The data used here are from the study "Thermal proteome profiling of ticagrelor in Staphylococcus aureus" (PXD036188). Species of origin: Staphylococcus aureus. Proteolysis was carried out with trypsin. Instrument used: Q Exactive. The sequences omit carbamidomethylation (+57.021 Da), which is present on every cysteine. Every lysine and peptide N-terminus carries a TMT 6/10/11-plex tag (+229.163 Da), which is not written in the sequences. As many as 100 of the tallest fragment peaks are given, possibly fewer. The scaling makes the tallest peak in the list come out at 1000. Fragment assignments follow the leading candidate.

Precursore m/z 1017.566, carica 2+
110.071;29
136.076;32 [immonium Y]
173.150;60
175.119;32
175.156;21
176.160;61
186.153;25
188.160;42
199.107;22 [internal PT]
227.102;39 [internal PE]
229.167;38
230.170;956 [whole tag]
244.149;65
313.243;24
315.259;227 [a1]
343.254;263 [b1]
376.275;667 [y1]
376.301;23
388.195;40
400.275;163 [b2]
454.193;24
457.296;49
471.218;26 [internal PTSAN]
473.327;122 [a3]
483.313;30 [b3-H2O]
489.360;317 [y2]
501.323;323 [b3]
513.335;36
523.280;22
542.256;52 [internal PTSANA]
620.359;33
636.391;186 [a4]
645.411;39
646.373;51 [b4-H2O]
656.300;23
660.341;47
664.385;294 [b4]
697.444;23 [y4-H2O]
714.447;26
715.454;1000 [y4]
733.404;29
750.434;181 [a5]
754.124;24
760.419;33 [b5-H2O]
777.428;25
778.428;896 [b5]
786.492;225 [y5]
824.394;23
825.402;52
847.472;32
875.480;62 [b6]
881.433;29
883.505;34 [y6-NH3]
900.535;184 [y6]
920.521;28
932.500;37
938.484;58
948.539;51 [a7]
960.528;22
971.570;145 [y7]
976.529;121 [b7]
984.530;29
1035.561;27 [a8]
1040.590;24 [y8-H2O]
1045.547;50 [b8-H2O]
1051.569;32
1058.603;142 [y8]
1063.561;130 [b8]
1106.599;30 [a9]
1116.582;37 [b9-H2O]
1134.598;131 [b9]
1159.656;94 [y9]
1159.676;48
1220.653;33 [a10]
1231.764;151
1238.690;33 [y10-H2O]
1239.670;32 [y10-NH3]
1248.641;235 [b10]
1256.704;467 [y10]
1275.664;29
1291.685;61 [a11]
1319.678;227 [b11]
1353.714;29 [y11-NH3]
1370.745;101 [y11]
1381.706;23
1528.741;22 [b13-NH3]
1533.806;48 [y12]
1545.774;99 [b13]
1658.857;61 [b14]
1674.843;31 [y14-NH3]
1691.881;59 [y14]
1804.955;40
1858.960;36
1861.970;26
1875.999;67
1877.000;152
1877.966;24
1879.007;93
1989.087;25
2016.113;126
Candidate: IGTYNPTSANAPEIK
Assignment confidence: very high, 99%
Other candidates: -
Modifications: only the fixed ones
Molecular formula: C85[13C]8H150N20[15N]2O28
Theoretical neutral mass: 2033.1199 Da
Explained intensity: 82%
Bond coverage: 13 of 14
Protein's organism: Staphylococcus aureus
Peptide ends: one end was not made by the enzyme